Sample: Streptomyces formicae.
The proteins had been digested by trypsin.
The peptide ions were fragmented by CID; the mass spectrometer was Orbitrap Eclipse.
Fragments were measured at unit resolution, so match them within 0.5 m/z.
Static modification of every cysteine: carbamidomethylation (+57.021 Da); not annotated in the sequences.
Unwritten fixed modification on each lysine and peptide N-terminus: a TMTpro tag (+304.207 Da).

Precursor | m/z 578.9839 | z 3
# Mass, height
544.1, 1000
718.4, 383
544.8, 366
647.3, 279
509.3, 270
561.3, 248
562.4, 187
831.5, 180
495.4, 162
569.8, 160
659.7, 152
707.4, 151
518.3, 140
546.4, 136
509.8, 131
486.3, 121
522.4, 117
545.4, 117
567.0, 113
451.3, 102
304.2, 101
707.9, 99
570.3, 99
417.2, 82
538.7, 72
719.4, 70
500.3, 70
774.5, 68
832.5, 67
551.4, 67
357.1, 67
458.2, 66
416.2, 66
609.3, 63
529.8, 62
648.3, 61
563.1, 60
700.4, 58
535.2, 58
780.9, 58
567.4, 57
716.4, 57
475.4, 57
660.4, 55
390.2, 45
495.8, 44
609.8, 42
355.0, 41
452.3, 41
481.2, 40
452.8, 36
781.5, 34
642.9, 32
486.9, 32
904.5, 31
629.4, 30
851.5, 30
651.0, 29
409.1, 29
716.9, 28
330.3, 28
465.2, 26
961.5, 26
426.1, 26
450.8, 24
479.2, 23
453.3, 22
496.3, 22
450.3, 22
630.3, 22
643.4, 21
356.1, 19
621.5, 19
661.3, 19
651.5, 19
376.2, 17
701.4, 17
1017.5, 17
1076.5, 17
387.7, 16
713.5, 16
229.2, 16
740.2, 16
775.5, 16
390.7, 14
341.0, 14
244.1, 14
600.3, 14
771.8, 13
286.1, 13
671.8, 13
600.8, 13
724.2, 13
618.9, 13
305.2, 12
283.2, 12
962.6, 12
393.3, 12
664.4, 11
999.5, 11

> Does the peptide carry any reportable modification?
No, none to report.

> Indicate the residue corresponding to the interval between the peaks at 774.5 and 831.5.
Subtraction gives 57.0, which matches the residue mass of glycine (G) (57.0).

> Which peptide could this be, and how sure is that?
1. AVALDGWAETLER, 99%

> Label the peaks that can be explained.
304.2 -> y2, 417.2 -> y3, 452.8 -> y7^2, 475.4 -> b2, 509.3 -> b7^2, 518.3 -> y4, 544.8 -> b8^2, 546.4 -> b3, 609.3 -> b9^2, 629.4 -> y5-H2O, 647.3 -> y5, 648.3 -> y5+i, 700.4 -> y6-H2O, 701.4 -> y6-H2O+i, 707.4 -> b11-H2O^2, 716.4 -> b11^2, 718.4 -> y6, 719.4 -> y6+i, 774.5 -> b5, 775.5 -> b5+i, 780.9 -> b12^2, 831.5 -> b6, 832.5 -> b6+i, 904.5 -> y7, 961.5 -> y8, 962.6 -> y8+i, 1076.5 -> y9

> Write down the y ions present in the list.
y2, y3, y4, y5, y6, y7, y8 and y9.

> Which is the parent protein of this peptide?
DUF2797 domain-containing protein (KY5_3943c, A0A291QB81), residues 166 to 178.